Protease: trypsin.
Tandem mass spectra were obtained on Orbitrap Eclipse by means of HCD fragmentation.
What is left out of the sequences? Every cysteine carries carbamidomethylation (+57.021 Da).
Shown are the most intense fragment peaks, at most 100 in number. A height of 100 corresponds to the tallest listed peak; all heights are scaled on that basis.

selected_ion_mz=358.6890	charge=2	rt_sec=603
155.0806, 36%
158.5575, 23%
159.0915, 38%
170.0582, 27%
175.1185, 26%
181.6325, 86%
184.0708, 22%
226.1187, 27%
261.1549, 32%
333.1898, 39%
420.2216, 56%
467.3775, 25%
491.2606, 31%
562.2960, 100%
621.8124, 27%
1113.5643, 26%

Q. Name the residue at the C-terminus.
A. Lysine, symbol K.

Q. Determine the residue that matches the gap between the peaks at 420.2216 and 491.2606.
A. Between the peaks lies a gap of 71.0390, matching alanine (A), for which the residue mass is 71.0371.

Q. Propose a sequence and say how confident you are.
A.
#1 GPAASWK (prob. 0.98)

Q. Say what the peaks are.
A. 333.1898 is y2, 420.2216 is y3, 491.2606 is y4, 562.2960 is y5, 155.0806 is b2, 226.1187 is b3, 159.0915 is immonium W

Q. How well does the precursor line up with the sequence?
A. m/z (calc) = 358.6899; error = -2.6 ppm.